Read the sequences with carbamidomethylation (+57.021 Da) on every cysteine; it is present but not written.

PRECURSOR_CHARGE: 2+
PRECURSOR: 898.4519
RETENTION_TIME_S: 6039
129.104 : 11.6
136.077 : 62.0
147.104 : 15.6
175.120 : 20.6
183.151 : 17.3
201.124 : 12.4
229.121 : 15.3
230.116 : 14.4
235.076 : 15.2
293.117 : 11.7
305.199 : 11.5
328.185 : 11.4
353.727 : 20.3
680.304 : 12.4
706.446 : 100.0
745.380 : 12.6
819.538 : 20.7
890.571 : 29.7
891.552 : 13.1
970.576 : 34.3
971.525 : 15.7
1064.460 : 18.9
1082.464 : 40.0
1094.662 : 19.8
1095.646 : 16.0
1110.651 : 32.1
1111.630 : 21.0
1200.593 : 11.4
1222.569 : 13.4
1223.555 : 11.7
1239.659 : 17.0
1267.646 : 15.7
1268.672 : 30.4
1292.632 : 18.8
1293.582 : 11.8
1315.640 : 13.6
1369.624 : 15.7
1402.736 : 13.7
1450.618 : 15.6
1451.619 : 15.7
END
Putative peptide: FGIYDDDPEIITLER
Certainty: weak, 60%
Other candidates: something else (weak, 40%)
Identified fragments:
* 136.077 = imm(Y)
* 175.120 = y1
* 970.576 = y8
* 1200.593 = y10
* 1315.640 = y11

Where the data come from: The sample comes from Homo sapiens. Proteolysis: trypsin. The spectra come from Q Exactive, and fragmentation was by HCD.